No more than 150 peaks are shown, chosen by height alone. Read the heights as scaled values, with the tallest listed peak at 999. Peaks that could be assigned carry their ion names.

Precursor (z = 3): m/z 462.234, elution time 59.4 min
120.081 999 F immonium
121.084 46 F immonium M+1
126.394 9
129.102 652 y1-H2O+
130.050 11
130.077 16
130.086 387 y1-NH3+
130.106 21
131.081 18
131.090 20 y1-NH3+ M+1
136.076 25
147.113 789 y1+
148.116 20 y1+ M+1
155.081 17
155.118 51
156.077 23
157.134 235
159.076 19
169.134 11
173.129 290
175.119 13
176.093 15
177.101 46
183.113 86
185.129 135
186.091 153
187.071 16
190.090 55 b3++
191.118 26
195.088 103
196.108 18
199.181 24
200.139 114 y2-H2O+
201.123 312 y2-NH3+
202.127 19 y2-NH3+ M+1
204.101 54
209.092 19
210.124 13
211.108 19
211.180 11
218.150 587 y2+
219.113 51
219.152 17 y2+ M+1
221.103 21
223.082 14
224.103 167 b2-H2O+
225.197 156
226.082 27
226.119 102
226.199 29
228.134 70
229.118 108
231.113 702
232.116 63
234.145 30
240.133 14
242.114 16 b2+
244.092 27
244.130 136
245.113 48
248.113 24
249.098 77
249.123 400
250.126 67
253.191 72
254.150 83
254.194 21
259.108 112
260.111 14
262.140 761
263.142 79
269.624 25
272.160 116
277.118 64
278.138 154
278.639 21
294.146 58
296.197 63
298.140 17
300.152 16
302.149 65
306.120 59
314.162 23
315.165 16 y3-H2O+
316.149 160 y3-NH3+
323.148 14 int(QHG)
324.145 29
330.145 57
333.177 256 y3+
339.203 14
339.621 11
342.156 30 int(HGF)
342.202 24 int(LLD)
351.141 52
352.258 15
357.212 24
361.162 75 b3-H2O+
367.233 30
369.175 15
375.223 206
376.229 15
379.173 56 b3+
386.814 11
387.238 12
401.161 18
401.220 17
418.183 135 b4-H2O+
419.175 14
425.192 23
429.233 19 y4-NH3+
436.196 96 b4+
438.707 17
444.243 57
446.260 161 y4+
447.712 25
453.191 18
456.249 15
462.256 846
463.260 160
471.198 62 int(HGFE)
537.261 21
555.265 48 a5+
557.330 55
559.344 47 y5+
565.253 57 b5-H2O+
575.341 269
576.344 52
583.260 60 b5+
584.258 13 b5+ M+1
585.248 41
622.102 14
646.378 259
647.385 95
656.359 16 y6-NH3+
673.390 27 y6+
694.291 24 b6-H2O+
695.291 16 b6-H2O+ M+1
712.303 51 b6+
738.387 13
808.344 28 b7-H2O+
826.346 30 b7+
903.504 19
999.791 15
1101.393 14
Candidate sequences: {"(ac)-AQHGFENLLDAK": "85%", "something unlisted": "15%"}
PTMs: acetylation on the N-terminus
Explained intensity: 42%
Backbone bonds with an ion: 10 of 11
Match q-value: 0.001
Source protein: Major outer sheath protein (TDE_0405, F7IWF6)

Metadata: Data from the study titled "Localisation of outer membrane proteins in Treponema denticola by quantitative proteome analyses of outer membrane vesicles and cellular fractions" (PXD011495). The sample was sourced from Treponema denticola ATCC 35405. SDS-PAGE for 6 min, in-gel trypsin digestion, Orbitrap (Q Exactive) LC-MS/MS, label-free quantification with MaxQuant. Sample conditions: strain: ATCC 35405. Protein cleavage by trypsin. Acquired on Q Exactive.